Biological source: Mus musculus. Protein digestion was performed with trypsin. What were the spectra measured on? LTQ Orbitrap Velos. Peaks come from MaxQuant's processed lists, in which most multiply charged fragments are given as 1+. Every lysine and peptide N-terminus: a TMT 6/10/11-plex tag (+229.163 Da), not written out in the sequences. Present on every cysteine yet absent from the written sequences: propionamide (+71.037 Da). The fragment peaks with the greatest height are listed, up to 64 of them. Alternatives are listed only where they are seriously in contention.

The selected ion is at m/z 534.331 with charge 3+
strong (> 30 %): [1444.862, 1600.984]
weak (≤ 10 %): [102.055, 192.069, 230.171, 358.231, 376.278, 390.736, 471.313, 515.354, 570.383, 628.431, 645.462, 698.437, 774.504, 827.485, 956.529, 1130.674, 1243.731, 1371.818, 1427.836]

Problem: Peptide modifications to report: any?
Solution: No, there is none to report.

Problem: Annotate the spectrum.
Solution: 376.278 -> y1, 645.462 -> y3, 774.504 -> y4, 1130.674 -> y7, 358.231 -> b1, 471.313 -> b2, 570.383 -> b3, 698.437 -> b4, 827.485 -> b5, 956.529 -> b6, 515.354 -> y2-NH3, 628.431 -> y3-NH3, 1600.984 -> p, 102.055 -> imm E, 230.171 -> cleaved tag

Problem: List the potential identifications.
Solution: {"QLVQEELRK": 0.99}

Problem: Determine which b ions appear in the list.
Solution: b1, b2, b3, b4, b5 and b6.

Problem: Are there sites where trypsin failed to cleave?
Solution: 1; cleavage was missed after R8.